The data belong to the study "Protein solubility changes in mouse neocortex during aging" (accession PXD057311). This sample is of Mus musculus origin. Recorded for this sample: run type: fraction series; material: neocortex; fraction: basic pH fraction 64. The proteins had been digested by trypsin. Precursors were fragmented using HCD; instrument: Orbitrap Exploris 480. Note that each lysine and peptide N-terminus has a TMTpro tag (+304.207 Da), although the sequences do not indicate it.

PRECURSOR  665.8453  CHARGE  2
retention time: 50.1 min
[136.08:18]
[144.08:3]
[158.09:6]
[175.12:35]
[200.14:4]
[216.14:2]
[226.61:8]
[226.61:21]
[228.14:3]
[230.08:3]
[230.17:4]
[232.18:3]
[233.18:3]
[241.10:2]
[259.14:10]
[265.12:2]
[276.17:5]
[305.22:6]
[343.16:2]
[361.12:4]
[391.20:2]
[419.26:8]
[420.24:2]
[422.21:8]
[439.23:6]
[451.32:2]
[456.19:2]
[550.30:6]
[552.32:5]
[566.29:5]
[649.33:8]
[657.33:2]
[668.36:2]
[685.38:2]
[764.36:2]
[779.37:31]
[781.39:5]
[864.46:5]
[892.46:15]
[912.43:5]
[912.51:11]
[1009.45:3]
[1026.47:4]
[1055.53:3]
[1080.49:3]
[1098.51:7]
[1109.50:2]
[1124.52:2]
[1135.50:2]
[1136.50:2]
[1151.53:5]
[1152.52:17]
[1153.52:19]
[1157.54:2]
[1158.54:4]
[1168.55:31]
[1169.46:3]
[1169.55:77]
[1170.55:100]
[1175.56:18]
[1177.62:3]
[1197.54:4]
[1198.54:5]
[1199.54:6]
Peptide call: NMDNLYTR
Assignment confidence: confident
Precursor mass error: +6.7 ppm
Protein: Netrin-G2 (Ntng2, Q8R4F1)
Protein positions: 229-236
Precursor neutral mass: 1329.676 Da
Marked peaks: 136.08: immonium Y, 158.09: y1-NH3+, 175.12: y1+, 259.14: y2-NH3+, 276.17: y2+, 305.22: cleaved tag, 343.16: internal DNL, 361.12: internal MDN, 391.20: y6++, 419.26: b1+, 422.21: y3-NH3+, 439.23: y3+, 550.30: b2+, 552.32: y4+, 649.33: y5-NH3+, 657.33: parent-NH3++, 764.36: y6-NH3+, 779.37: b4+, 781.39: y6+, 864.46: a5+, 892.46: b5+, 912.43: y7+, 1055.53: b6+